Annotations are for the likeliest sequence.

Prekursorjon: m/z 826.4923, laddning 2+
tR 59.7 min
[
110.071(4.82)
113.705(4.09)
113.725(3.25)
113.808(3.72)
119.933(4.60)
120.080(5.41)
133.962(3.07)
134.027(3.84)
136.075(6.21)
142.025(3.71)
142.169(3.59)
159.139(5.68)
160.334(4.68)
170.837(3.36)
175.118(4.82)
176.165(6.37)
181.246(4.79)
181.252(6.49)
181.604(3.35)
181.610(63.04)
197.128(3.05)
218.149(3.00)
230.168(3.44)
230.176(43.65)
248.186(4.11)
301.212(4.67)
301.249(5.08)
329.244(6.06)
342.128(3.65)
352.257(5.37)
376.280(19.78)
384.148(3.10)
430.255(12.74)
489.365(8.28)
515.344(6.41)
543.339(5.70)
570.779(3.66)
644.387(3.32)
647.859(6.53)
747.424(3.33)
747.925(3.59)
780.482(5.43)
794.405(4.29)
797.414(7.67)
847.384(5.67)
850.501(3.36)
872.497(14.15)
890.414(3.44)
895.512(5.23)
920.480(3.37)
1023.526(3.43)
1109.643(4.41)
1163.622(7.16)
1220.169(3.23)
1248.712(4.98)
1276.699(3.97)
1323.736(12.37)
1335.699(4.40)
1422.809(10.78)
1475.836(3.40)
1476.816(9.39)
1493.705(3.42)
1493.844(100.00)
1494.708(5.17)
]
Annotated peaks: 136.075 is Imm-Y; 301.212 is b1; 376.280 is y1; 430.255 is b2; 489.365 is y2; 515.344 is a3; 543.339 is b3; 644.387 is b4; 780.482 is y4; 872.497 is b6; 895.512 is y5; 1109.643 is y7; 1163.622 is b8; 1248.712 is a9; 1276.699 is b9
Top hit: (tmt)-AEITLDYQLK(tmt) (confidence 0.99)
Theoretical neutral mass: 1650.9598 Da; Mass error: +6.2 ppm; Bonds covered: 8 of 9

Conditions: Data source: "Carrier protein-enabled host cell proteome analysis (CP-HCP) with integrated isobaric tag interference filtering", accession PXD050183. Organism of origin: Escherichia coli. Conditions of this sample: strain: DH5-alpha; material: cell lysate digest; medium: LB broth. The protease used was trypsin. Setup: Orbitrap Fusion, HCD.